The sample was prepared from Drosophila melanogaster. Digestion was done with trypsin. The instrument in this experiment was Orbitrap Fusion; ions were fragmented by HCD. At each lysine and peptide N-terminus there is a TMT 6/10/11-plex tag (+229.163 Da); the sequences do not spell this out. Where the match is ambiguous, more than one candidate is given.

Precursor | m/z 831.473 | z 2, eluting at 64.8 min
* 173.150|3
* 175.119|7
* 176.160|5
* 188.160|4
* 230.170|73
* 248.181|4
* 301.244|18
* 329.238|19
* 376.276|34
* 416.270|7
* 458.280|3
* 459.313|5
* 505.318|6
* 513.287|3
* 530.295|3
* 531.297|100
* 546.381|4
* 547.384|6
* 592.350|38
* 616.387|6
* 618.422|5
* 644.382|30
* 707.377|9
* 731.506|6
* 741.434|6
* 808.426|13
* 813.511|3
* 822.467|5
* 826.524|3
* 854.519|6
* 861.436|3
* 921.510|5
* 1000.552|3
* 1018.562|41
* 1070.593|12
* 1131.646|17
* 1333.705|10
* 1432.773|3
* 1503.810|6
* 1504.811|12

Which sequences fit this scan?
- VSDLPLTDSEK, probability 99%

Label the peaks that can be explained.
b3 at 531.297 | tag ion at 230.170 | y7 at 1018.562 | y3 at 592.350 | y1 at 376.276 | b4 at 644.382 | b1 at 329.238 | a1 at 301.244 | y8 at 1131.646 | y5 at 808.426 | b8 at 1070.593 | y10 at 1333.705 | y4 at 707.377 | b2 at 416.270 | b6 at 854.519 | y2 at 505.318 | b5 at 741.434 | a4 at 616.387 | precursor-H2O^2 at 822.467 | y6 at 921.510 | y7-H2O at 1000.552 | b3-H2O at 513.287 | a6 at 826.524